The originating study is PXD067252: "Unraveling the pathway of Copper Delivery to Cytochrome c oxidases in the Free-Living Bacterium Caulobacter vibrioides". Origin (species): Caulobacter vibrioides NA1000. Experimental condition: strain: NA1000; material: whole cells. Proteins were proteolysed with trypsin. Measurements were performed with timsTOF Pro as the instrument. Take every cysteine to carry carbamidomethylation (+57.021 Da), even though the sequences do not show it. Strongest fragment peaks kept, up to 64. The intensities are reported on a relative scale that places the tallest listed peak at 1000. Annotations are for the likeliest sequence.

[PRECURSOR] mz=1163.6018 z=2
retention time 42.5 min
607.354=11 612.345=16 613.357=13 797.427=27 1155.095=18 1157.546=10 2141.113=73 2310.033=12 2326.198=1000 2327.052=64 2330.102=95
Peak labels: 607.354 = y5, 797.427 = b8, 1155.095 = p-NH3^2, 2141.113 = y19, 2326.198 = p
Putative IDs:
- NAPFKPAAPPEWNLADLYVGR: 60%
Measured neutral mass: 2325.189 Da